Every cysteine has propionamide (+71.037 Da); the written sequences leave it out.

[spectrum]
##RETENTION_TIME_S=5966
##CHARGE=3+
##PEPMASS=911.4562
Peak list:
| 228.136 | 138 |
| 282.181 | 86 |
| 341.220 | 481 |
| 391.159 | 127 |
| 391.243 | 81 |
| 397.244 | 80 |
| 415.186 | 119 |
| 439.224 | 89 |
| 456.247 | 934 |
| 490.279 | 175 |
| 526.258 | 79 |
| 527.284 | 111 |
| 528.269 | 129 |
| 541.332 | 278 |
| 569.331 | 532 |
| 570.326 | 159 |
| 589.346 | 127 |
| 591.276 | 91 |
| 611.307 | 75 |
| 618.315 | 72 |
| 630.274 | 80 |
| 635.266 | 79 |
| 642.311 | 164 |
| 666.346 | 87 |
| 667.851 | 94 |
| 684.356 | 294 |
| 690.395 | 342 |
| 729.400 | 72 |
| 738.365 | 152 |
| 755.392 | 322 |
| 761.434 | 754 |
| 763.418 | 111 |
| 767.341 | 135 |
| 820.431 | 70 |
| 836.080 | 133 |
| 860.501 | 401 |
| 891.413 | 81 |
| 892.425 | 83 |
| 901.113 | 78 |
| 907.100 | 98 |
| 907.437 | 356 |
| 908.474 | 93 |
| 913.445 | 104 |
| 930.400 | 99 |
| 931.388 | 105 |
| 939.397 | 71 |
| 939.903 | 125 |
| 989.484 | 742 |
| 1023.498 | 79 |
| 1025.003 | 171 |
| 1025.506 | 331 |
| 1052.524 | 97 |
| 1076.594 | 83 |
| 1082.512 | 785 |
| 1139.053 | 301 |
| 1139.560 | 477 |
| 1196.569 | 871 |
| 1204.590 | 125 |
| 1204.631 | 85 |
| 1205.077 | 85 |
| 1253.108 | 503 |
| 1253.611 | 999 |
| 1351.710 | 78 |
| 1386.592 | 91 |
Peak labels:
| m/z | ion |
|---|---|
| 391.243 | y3 |
| 618.315 | y10²⁺ |
| 891.413 | y15²⁺ |
| 989.484 | y17²⁺ |
| 1025.003 | y18²⁺ |
| 1082.512 | y19²⁺ |
| 1139.053 | y20²⁺ |
| 1196.569 | y21²⁺ |
| 1253.108 | y22²⁺ |
| 228.136 | b2 |
| 341.220 | b3 |
| 456.247 | b4 |
| 569.331 | b5 |
| 684.356 | b6 |
| 755.392 | b7 |
| 439.224 | b4-NH3 |
| 666.346 | b6-H2O |
| 738.365 | b7-NH3 |
| 541.332 | a5 |
| 397.244 | int PVTV |
| 1025.506 | y18²⁺ M+1 |
| 1139.560 | y20²⁺ M+1 |
| 1253.611 | y22²⁺ M+1 |
Sequence: NLLDIDAPVTVCGDIHGQFFDLMK
Estimated probability: 0.90
Chemical formula: C122H190N30O37S2; Monoisotopic mass: 2731.3350 Da; Precursor mass error: +4.3 ppm; Share of listed intensity explained: 61%; Backbone bonds with an ion: 9 of 23; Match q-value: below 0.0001; Source protein: Protein phosphatase 3 catalytic subunit alpha (PPP3CA, Q08209); Residues: 77-100; Neutral mass: 2731.347 Da; Stretches of unproven order: N1-L2, P8-V9, T10-D14, I15-D21, L22-K24

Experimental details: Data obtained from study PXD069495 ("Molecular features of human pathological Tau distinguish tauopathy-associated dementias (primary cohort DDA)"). The sample material stems from Homo sapiens. The sample: material: cerebral cortex; clinical group: chronic traumatic encephalopathy; extract: sarkosyl-insoluble fraction. Proteolytic enzyme: trypsin. Instrument = timsTOF Pro.